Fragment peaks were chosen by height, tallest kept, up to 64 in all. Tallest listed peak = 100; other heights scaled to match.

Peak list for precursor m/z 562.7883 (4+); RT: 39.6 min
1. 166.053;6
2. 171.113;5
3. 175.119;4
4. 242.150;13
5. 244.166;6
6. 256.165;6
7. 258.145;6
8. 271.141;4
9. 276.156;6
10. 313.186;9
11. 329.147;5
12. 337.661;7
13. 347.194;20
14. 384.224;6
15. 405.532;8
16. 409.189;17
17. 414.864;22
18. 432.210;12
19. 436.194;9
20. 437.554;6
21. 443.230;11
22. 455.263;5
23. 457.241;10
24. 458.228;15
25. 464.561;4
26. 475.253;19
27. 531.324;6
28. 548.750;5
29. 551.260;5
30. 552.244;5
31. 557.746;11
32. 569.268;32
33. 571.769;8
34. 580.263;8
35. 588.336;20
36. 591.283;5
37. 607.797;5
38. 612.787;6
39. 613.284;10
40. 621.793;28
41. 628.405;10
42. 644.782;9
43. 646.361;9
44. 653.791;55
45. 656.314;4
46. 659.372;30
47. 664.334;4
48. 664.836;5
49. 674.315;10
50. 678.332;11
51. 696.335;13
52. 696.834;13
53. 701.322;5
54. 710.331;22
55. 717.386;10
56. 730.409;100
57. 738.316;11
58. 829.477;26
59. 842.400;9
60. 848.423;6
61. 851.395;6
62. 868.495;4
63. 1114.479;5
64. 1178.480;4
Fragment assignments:
ion	m/z
y2 +EK	276.156
y3 +A	347.194
y4 +Q	475.253
y5 +I	588.336
y6 +A	659.372
y7 +A	730.409
y8 +V	829.477
y18^3	678.332
b4	432.210
b5 +H	569.268
b11^2	653.791
b11^3	436.194
b12^2 +I	710.331
y2-18	258.145
y4-18	457.241
y4-17	458.228
b5-18	551.260
b5-17	552.244
b11-18^2	644.782
b12-18^2	701.322
int(VA)	171.113
int(IQ)	242.150
int(AAI)	256.165
int(AIQ)	313.186
int(QAE)	329.147
int(AAIQ)	384.224
int(PKYSDM(+15.99))	738.316
Candidate peptides:
1. KSTDHPKYSDM(+15.99)IVAAIQAEK: 98%
Calculated monoisotopic mass: 2247.1205 Da | Error: +1.6 ppm | Bond coverage: 11 of 19 | Precursor neutral mass: 2247.124 Da | Order not fixed by the main ion series: K1-S2, T3-D4, P6-M11, E19-K20

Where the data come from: The sample material stems from Mus musculus. Biotinylated lnc-GD2H RNA pulldown from C2C12 protein extract with streptavidin magnetic beads; SDS-PAGE, Coomassie-stained differential band excised, in-gel digestion; LC-MS/MS on Q Exactive; UniProt search. Sample details: strain: C2C12; material: myoblast cell protein extract; treatment: biotinylated lnc-GD2H RNA pulldown; extract: streptavidin RNA pulldown, excised gel band. Proteins were subjected to digestion with trypsin. Analysis was carried out on Q Exactive.